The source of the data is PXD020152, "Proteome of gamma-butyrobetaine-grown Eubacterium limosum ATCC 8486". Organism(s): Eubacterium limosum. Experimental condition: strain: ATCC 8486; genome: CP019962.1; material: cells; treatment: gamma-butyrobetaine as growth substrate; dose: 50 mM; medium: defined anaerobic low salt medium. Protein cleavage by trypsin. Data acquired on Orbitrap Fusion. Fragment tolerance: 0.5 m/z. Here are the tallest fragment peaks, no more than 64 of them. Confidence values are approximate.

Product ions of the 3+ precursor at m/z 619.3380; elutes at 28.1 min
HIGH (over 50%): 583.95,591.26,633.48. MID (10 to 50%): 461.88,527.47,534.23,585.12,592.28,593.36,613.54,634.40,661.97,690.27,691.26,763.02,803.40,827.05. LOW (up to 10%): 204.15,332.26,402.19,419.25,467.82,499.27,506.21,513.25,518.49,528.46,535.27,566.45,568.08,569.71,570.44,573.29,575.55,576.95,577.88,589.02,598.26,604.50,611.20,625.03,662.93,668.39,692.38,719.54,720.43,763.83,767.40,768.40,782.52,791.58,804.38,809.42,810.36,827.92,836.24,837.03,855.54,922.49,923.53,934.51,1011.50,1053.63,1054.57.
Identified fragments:
204.15 → y2 +GK
332.26 → y4 +GA
419.25 → y5 +S
534.23 → y6 +D
591.26 → y7 +G
690.27 → y8 +V
803.40 → y9 +L
934.51 → y10 +M
467.82 → y10(2+)
499.27 → b5
809.42 → b8 +PVN
922.49 → b9 +I
461.88 → b9(2+)
1053.63 → b10 +M
527.47 → b10(2+)
583.95 → b11(2+) +L
633.48 → b12(2+) +V
661.97 → b13(2+) +G
719.54 → b14(2+) +D
763.02 → b15(2+) +S
827.05 → b17(2+) +GA
855.54 → b18(2+) +G
613.54 → p-H2O(3+)
535.27 → y6 13C
592.28 → y7 13C
691.26 → y8 13C
804.38 → y9 13C
923.53 → b9 13C
1054.57 → b10 13C
Leading candidate: LAGEKPVNIMLVGDSGAGK
Estimated probability: 0.99
Mods: none | Theoretical neutral mass: 1854.9873 Da | Mass error: +2.6 ppm | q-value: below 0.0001 | Neutral mass: 1854.992 Da | Residues the ladder does not order: L1-K5, P6-N8, G16-A17